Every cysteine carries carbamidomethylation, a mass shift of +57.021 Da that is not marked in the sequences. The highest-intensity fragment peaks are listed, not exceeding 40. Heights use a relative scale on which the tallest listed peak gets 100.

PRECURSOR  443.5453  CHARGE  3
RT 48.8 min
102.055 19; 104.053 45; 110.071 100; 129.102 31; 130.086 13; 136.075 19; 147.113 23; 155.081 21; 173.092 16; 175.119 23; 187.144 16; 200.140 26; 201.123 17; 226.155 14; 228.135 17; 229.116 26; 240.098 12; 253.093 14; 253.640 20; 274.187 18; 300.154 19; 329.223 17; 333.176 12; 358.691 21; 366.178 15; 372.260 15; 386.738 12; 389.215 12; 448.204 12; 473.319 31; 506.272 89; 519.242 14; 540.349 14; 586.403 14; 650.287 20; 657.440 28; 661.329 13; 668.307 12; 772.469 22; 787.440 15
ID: EAIDHLMAN(deam)GEK [0.85]
Monoisotopic mass: 1327.6078 Da | Error: +4.7 ppm | Bonds covered: 5 of 11 | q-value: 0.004 | Precursor neutral mass: 1327.614 Da | Order taken from the database: E1-L6, G10-E11
Fragment annotation:
- a1, 102.055
- Imm-M, 104.053
- Imm-H, 110.071
- y1-18, 129.102
- y1-17, 130.086
- y1, 147.113
- a2, 173.092
- int AID, 300.154
- y3, 333.176
- int IDH, 366.178
- y4, 448.204
- y5, 519.242
- y6, 650.287
- b6-18, 661.329

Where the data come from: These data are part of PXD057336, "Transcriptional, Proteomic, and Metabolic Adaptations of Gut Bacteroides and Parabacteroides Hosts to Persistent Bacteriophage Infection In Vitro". The proteins underwent trypsin digestion. Instrument: Orbitrap Exploris 480 (fragmentation by HCD).